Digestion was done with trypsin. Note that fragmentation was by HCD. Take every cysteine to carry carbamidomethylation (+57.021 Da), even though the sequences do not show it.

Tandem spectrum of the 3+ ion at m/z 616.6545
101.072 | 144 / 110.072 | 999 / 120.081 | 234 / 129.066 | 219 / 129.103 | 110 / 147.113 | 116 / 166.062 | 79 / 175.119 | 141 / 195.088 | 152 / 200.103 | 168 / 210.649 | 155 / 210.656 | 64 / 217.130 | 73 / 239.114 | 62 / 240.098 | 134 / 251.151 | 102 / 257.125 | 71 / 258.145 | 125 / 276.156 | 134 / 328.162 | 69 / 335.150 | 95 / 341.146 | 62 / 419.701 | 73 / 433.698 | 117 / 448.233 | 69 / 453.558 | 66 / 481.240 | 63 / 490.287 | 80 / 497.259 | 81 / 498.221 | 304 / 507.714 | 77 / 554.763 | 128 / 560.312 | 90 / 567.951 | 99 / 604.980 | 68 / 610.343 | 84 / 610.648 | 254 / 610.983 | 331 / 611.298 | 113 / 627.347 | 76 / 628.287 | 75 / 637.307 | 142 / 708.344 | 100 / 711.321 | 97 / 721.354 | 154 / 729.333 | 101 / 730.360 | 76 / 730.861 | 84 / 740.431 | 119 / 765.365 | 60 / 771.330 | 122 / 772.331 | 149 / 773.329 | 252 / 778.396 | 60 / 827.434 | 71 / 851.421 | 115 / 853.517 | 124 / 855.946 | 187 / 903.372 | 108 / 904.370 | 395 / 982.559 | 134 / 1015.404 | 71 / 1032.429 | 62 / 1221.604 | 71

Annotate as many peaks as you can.
147.113 -> y1, 276.156 -> y2, 490.287 -> y4, 627.347 -> y5, 740.431 -> y6, 853.517 -> y7, 982.559 -> y8, 560.312 -> y9^2+, 827.434 -> y14^2+, 855.946 -> y15^2+, 195.088 -> b2, 628.287 -> b6, 729.333 -> b7, 433.698 -> b8^2+, 498.221 -> b9^2+, 554.763 -> b10^2+, 1221.604 -> b11, 730.360 -> b13^2+, 851.421 -> b15^2+, 129.103 -> y1-18, 258.145 -> y2-18, 711.321 -> b7-18, 721.354 -> b13-18^2+, 610.648 -> precursor-18^3+, 610.983 -> precursor-17^3+, 239.114 -> internal TH, 251.151 -> internal IH, 481.240 -> internal THEI, 101.072 -> imm(Q), 110.072 -> imm(H), 120.081 -> imm(F), 730.861 -> b13^2+ isotope

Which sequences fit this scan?
HGSQFATHEIIHTIEK (99%)